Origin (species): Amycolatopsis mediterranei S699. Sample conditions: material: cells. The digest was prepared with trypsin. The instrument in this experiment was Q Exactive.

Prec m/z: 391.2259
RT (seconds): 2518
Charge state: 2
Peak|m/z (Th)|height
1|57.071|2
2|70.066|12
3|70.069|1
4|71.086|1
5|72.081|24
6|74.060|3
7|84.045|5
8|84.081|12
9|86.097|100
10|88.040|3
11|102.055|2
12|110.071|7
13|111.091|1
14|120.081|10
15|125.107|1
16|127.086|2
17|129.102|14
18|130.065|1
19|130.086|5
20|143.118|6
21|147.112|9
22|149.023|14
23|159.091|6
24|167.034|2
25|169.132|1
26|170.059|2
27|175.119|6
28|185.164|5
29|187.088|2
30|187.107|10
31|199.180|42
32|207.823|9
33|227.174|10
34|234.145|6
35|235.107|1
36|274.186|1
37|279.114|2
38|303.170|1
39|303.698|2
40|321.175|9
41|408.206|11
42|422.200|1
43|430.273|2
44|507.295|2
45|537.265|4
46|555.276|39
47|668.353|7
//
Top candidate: LLFSSSK
How sure: very high, 99%
Modifications: none
Explained intensity: 66%
Bonds covered: 6 of 6
Species: Amycolatopsis mediterranei
Observed mass: 780.437 Da
Order not shown by the fragments: none
Peaks accounted for:
84.081 imm. K-17
86.097 imm. L/I
120.081 imm. F
129.102 y1-18
130.086 y1-17
147.112 y1
199.180 a2
227.174 b2
234.145 y2
235.107 int. FS
321.175 y3
408.206 y4
537.265 y5-18
555.276 y5
668.353 y6